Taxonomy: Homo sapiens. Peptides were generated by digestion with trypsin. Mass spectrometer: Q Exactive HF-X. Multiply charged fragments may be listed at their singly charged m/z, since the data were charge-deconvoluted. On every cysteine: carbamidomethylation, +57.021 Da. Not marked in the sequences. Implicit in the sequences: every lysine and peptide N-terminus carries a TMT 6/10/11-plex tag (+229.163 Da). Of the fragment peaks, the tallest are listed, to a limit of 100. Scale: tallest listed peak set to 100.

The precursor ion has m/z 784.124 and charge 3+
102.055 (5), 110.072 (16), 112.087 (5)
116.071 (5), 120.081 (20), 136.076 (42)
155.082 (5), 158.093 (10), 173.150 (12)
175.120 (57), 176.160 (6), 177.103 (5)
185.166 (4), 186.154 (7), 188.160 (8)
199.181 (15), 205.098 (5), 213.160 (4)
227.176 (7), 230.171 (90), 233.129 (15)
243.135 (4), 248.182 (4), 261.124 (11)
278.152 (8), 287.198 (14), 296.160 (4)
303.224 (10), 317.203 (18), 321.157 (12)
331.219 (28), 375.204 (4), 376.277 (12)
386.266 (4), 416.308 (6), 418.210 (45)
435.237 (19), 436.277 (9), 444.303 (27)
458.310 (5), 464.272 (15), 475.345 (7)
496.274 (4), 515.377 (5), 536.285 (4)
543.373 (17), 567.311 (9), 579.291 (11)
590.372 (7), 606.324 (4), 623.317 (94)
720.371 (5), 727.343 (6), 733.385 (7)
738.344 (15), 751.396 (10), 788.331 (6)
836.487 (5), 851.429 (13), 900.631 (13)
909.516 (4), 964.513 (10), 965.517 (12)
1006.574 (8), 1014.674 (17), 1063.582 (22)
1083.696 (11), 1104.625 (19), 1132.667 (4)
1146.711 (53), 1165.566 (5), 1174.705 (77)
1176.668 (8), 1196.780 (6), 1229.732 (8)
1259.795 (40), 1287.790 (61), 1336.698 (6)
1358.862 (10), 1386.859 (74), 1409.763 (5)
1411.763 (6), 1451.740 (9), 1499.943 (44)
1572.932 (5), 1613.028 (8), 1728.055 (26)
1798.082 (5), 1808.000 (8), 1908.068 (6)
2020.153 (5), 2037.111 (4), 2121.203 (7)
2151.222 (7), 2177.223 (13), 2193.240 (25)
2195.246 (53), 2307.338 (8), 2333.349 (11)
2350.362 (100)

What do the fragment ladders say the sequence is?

Charge 3+ and m/z 784.124 put the neutral mass of the precursor at 2349.350 Da.

y series, C-terminal end first, starting from the mass of water plus a proton (19.018):
y1 175.120: +156.102 = R
y3 435.237: +260.117 = a gap consistent with L/I + M(+15.99), or P + Y
y4 536.285: +101.048 = T
y5 623.317: +87.032 = S
y6 738.344: +115.027 = D
y7 851.429: +113.085 = L/I
y8 964.513: +113.084 = L/I
y9 1063.582: +99.069 = V
y10 1176.668: +113.086 = L/I
y11 1336.698: +160.030 = C(+57.02)
y13 1808.000: +471.302 = a gap consistent with K(+229.16) + N
y15 2020.153: +212.153 = a gap consistent with L/I + V
From the last y ion to the whole peptide (MH+): 330.20 = T with the terminal +229.16

b ladder as read from the N-terminus, with a proton (1.007) as the base:
b1 331.219: +330.212 = T with the terminal +229.16
b2 444.303: +113.084 = L/I
b3 543.373: +99.070 = V
b4 900.631: +357.258 = K(+229.16)
b5 1014.674: +114.043 = N
b6 1174.705: +160.031 = C(+57.02)
b7 1287.790: +113.085 = L/I
b8 1386.859: +99.069 = V
b9 1499.943: +113.084 = L/I
b10 1613.028: +113.085 = L/I
b11 1728.055: +115.027 = D

Sequence with mass gaps: TLVKNCLVLLDST(260.117 Da)R. Leu and Ile weigh the same, so both are written L.

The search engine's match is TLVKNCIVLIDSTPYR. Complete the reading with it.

- PY: calculated 260.116, observed 260.117
Whole peptide: calculated 2349.350 Da, measured 2349.350.

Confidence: firm
Peak annotations:
  175.120 y1
  435.237 y3
  536.285 y4
  623.317 y5
  738.344 y6
  851.429 y7
  964.513 y8
  1063.582 y9
  1176.668 y10
  1336.698 y11
  1808.000 y13
  2020.153 y15
  331.219 b1
  444.303 b2
  543.373 b3
  900.631 b4
  1014.674 b5
  1174.705 b6
  1287.790 b7
  1386.859 b8
  1499.943 b9
  1613.028 b10
  1728.055 b11
  158.093 y1-17
  321.157 y2-17
  418.210 y3-17
  303.224 a1
  416.308 a2
  515.377 a3
  1146.711 a6
  1259.795 a7
  1358.862 a8
  2350.362 p
  185.166 LV-28 internal
  199.181 LI-28 internal
  213.160 LV internal
  227.176 LI internal
  233.129 PY-28 internal
  261.124 PY internal
  112.087 immonium R-17
  136.076 immonium Y
  230.171 tag ion